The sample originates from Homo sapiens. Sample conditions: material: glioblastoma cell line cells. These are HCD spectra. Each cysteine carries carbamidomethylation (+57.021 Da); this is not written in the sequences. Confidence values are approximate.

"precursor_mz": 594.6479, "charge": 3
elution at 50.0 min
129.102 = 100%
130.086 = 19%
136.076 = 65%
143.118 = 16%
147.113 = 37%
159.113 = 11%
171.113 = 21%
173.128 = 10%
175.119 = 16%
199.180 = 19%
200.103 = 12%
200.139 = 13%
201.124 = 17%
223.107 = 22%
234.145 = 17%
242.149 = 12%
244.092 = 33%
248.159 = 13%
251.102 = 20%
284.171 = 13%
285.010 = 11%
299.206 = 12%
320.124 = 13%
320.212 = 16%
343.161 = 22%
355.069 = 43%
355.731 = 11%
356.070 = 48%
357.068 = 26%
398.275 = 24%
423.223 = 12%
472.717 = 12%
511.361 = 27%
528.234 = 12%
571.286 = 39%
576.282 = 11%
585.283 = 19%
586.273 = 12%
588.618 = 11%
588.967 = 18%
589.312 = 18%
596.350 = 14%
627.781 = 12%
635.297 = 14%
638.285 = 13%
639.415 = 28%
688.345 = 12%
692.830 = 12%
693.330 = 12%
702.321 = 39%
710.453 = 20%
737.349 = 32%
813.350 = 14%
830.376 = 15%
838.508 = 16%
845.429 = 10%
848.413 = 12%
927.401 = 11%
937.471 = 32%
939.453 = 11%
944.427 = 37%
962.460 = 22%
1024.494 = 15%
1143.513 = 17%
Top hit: KAVVLQAQNQMSEAHK
How sure: almost certain
Modifications: none
Elemental formula: C75H128N24O24S
Mass error: -2.0 ppm
Source protein: Anaphase-promoting complex subunit 5 (ANAPC5, Q9UJX4)
Protein positions: 547-562
Peak annotations: 129.102 y(1)-H2O | 571.286 y(5) | 702.321 y(6) | 944.427 y(8) | 147.113 y(1) | 639.415 b(6) | 511.361 b(5) | 398.275 b(4) | 710.453 b(7) | 130.086 y(1)-NH3 | 588.967 prec-NH3+++ | 1143.513 y(10) | 320.212 b(6)++ | 838.508 b(8) | 830.376 y(7) | 813.350 y(7)-NH3 | 284.171 y(2) | 200.139 b(2) | 299.206 b(3) | 693.330 y(12)++ M+1 | 472.717 y(8)++ | 528.234 y(9)-NH3++ | 692.830 y(12)++ | 627.781 y(11)-NH3++ | 927.401 y(8)-NH3 | 355.731 b(7)++